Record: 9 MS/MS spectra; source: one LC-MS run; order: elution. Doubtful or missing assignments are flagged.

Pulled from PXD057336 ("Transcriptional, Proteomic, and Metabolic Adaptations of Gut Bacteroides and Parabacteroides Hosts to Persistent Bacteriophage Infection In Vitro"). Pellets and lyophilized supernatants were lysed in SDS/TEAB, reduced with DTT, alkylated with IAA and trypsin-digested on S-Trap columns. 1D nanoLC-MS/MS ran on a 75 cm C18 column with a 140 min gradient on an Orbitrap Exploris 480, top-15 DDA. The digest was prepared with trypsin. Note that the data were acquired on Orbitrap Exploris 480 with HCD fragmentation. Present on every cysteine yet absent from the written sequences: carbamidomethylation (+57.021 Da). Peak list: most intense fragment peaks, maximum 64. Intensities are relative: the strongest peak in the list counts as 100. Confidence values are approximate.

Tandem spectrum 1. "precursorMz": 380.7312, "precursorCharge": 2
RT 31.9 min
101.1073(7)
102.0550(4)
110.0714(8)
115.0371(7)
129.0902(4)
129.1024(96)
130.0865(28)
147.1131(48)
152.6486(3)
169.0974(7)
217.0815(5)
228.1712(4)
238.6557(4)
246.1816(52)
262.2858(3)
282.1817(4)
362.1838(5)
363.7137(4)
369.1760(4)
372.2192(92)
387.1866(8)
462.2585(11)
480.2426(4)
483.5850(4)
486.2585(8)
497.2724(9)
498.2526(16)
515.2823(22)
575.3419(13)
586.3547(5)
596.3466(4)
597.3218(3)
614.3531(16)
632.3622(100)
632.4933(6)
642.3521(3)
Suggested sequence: KGLSEVK, high, 90%
Modified residues: none
Formula: C33H61N9O11
Calculated monoisotopic mass: 759.4491 Da
Neutral mass: 759.448 Da
Order not fixed by the main ion series: S4-E5
Explained peaks:
ion	m/z
a1	101.1073
immonium E	102.0550
y1-H2O	129.1024
y1-NH3	130.0865
y1	147.1131
b2-NH3	169.0974
int. SE	217.0815
y2-H2O	228.1712
y2	246.1816
b3-NH3	282.1817
parent-NH3++	372.2192
int. GLSE	387.1866
y4	462.2585
b5-H2O	497.2724
b5-NH3	498.2526
b5	515.2823
y5	575.3419
a6	586.3547
b6-H2O	596.3466
b6-NH3	597.3218
b6	614.3531
y6	632.3622

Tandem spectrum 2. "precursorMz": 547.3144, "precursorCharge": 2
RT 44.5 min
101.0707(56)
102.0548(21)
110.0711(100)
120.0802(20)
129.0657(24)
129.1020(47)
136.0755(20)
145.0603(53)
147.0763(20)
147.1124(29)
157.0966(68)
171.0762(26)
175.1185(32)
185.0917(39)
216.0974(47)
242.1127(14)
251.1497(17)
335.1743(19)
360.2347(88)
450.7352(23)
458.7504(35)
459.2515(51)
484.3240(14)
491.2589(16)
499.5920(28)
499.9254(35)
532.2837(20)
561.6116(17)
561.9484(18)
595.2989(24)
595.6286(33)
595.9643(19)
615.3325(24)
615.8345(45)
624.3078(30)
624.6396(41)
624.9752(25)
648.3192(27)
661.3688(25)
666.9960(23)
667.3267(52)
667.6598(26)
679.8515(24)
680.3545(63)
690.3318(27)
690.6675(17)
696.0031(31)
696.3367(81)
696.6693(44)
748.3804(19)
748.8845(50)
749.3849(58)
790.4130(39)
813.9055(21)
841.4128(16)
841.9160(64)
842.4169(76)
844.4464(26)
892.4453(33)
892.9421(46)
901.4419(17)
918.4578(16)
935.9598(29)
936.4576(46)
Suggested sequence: unidentified
Neutral mass: 1092.614 Da

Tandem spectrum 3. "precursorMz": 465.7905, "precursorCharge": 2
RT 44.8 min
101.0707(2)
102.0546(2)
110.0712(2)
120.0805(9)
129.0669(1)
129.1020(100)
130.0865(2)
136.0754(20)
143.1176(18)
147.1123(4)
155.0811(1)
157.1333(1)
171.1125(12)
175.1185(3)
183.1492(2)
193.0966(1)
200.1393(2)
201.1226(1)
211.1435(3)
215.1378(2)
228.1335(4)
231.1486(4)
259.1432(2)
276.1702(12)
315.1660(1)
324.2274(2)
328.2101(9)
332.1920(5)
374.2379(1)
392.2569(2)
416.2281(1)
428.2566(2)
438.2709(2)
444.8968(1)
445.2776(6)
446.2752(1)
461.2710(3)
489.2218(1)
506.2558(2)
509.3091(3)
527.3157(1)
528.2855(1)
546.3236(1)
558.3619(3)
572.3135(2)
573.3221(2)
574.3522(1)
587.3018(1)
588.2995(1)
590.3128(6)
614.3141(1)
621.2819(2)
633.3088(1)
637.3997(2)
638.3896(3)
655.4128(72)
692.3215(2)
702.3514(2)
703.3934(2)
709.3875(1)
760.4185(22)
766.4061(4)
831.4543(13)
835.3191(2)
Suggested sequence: FKPLLNAK, very high, 98%
Modified residues: none
Formula: C45H75N11O10
Calculated monoisotopic mass: 929.5698 Da
Neutral mass: 929.566 Da
Order not fixed by the main ion series: N6-A7
Explained peaks:
ion	m/z
immonium F	120.0805
y1-H2O	129.1020
y1-NH3	130.0865
y1	147.1123
y2-H2O	200.1393
y2-NH3	201.1226
b2-NH3	259.1432
b2	276.1702
y3-NH3	315.1660
int. PLL	324.2274
y6++	328.2101
y3	332.1920
y7++	392.2569
int. PLLN	438.2709
y4	445.2776
int. PLLNA	509.3091
y5	558.3619
y6-NH3	638.3896
y6	655.4128
Another precursor seems to contribute: VAGLESNIK, 2+, precursor 465.77. Ions: b2 171.1125, b3 228.1335, y3 374.2379, y4 461.2710, y5 590.3128, y6 703.3934, y7 760.4185, y8 831.4543

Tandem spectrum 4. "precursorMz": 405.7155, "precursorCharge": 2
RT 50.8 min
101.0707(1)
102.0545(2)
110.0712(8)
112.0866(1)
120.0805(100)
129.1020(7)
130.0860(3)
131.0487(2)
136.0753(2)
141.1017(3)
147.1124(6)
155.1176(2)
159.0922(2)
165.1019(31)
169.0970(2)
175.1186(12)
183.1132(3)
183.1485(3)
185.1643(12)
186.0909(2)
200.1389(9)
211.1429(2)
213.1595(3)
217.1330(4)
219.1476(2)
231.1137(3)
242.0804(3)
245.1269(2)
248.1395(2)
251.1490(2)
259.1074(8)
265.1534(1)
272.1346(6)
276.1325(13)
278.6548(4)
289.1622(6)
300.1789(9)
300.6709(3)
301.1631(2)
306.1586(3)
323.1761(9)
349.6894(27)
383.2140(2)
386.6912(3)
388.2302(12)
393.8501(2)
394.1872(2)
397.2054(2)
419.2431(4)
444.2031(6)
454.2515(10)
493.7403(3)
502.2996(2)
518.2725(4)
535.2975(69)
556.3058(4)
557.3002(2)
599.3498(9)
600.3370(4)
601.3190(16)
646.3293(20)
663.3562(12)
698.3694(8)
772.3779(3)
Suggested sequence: AFGFVNR, very low, 30%; else none of these, moderate, 70%
Neutral mass: 809.416 Da
Explained peaks:
ion	m/z
immonium R-NH3	112.0866
immonium F	120.0805
y1	175.1186
a3	248.1395
y2-NH3	272.1346
b3	276.1325
y2	289.1622
y3	388.2302
parent-NH3++	397.2054
y4-NH3	518.2725
y4	535.2975

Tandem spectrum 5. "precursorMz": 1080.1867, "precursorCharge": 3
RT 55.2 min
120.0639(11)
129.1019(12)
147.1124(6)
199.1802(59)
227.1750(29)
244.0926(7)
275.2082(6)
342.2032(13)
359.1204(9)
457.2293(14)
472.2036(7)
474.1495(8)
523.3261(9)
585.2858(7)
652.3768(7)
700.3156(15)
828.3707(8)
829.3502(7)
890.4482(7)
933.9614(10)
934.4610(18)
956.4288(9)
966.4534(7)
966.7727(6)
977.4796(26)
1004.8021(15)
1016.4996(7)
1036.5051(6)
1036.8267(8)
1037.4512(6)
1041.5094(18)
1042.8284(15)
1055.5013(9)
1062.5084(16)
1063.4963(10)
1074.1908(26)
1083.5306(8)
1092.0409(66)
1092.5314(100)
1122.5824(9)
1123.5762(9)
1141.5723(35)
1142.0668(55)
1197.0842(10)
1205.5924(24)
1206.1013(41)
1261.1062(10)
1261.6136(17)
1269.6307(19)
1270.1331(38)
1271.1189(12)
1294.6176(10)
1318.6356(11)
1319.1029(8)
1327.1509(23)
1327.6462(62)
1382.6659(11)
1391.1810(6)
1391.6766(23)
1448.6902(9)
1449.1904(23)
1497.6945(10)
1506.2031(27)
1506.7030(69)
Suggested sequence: no confident match
Neutral mass: 3237.538 Da

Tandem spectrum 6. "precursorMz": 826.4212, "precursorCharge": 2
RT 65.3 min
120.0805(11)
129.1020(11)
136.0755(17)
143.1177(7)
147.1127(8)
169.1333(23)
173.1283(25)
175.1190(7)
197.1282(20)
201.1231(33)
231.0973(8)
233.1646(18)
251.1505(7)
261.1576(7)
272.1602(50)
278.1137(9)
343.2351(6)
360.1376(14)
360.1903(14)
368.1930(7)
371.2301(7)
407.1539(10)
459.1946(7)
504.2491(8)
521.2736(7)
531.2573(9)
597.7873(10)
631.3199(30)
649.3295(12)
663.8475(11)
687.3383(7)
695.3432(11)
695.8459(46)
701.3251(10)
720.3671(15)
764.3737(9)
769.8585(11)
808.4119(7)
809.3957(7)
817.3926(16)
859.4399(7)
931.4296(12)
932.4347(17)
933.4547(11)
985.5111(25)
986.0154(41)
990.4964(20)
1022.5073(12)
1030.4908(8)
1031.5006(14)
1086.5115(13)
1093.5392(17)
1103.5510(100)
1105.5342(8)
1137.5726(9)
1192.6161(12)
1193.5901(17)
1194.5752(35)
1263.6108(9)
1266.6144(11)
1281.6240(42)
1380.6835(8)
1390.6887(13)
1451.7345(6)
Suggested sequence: none found
Neutral mass: 1650.828 Da
Part of the spectrum fits: TEEVVAYNYNPVPR, 2+, precursor 825.91. Ions: y1 175.1190, b2 231.0973, b3 360.1376, y7 859.4399, y8 1022.5073, y9 1093.5392, y10 1192.6161

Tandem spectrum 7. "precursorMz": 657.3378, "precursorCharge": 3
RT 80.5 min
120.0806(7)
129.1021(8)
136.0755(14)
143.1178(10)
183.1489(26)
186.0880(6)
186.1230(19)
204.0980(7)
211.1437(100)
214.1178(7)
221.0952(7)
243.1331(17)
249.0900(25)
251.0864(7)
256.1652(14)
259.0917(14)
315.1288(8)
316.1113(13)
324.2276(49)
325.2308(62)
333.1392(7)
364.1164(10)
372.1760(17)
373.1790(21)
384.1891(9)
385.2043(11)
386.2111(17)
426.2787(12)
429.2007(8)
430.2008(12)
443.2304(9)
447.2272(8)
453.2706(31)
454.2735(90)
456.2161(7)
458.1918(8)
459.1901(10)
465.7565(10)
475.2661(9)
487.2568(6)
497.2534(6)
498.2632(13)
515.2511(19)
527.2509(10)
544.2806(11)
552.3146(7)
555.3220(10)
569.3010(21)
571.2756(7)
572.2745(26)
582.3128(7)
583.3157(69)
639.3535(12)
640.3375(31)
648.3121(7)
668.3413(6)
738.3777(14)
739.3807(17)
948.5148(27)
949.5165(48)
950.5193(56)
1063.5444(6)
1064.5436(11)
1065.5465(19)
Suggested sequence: not identified
Neutral mass: 1968.992 Da
Part of the spectrum fits: M[+15.9949]TDPIADYLTR, 2+, precursor 656.31. Ions: b2 249.0900, b3 364.1164, y4 552.3146, y6 738.3777, y8 948.5148, y9 1063.5444

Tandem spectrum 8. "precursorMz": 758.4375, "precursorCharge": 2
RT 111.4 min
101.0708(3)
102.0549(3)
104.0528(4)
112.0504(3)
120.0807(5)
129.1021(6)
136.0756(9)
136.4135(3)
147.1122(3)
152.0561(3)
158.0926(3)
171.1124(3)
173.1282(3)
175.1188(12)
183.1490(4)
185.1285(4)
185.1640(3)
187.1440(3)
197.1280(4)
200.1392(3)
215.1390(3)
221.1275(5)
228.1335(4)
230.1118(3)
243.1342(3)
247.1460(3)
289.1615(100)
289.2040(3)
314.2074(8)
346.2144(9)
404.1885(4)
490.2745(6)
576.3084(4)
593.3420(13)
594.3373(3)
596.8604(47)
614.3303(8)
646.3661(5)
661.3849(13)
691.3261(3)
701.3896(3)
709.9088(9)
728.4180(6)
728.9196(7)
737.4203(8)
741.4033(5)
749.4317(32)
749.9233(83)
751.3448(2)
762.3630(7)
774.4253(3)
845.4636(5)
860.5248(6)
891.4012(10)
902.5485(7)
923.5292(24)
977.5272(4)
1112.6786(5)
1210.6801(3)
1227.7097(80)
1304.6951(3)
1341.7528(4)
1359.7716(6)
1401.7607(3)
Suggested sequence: no reliable match
Neutral mass: 1514.860 Da

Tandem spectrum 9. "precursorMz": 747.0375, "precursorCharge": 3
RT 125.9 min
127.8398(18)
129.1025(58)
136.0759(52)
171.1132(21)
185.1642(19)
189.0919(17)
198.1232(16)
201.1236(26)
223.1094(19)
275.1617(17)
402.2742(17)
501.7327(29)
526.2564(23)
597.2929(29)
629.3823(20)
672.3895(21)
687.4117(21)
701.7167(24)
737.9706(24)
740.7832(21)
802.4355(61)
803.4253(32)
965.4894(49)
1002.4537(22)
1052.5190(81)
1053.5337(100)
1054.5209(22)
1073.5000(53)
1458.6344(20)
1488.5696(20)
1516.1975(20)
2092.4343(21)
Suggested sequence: unassigned
Neutral mass: 2238.091 Da
Part of the spectrum fits: MKAEEQVADAISYDDAVAALK, 3+, precursor 746.70. Ions: y4 402.2742, y8 802.4355, y9 965.4894, b9 1002.4537, y10 1052.5190, b10 1073.5000